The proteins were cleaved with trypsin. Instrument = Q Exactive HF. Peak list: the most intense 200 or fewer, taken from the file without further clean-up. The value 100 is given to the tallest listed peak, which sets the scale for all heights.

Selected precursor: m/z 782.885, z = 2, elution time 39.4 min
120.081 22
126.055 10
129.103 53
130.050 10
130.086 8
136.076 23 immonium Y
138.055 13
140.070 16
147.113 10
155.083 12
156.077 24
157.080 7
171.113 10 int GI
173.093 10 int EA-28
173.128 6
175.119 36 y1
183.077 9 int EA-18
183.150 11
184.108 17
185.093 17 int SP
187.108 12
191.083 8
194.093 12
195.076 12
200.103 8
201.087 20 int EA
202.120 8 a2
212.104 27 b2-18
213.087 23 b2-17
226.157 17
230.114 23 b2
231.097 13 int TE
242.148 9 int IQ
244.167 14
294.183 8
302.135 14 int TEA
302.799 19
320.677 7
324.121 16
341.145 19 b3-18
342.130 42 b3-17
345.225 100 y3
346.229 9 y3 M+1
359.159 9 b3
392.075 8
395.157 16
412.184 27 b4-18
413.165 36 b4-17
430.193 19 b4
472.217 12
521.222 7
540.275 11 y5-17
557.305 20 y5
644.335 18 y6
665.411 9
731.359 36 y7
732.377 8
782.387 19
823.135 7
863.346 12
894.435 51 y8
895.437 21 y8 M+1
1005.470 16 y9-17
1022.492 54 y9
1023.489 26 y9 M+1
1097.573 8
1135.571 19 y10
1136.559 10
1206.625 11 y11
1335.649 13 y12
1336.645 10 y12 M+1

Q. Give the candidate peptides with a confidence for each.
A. {"QTEAIQYSSPDGIR": "99%"}